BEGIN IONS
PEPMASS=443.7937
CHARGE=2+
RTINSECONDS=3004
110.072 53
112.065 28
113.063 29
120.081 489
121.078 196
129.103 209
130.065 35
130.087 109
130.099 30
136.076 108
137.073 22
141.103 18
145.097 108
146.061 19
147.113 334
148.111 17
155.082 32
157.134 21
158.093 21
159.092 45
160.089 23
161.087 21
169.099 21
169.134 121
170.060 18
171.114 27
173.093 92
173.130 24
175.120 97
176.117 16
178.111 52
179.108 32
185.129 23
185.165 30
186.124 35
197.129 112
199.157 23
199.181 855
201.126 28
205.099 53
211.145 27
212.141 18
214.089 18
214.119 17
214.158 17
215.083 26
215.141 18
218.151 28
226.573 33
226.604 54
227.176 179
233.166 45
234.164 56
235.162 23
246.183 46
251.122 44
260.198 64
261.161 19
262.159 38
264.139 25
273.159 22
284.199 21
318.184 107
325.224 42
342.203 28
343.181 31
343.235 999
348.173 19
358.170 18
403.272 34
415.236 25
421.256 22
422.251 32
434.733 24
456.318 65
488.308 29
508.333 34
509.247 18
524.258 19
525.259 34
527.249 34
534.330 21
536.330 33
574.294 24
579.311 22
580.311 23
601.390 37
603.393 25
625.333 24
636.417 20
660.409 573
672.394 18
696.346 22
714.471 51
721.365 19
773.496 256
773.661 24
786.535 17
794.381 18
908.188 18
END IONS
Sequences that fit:
- ILGFIPVK, probability 0.99
Calculated mass: 885.5688 Da
Mass error: +4.6 ppm
Matched intensity: 65%
Bond coverage: 7 of 7
Matched peaks: Imm-F = 120.08; y1-H2O = 129.10; y1-NH3 = 130.09; y1 = 147.11; int(PV-CO) = 169.13; int(LG) = 171.11; int(PV) = 197.13; a2 = 199.18; int(GF) = 205.10; int(IP) = 211.15; b2 = 227.18; int(FI-CO) = 233.17; y2 = 246.18; int(FI) = 261.16; b3 = 284.20; int(LGF) = 318.18; y3-H2O = 325.22; y3 = 343.24; int(GFIP) = 415.24; y4 = 456.32; y5 = 603.39; y6 = 660.41; y7 = 773.50

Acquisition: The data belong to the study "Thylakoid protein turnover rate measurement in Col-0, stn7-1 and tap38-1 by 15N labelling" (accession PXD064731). Species: Arabidopsis thaliana. Sample conditions: strain: Col-0; genotype: wild type; treatment: 15N metabolic labelling. Enzyme: trypsin. Instrument: Orbitrap Exploris 240, HCD.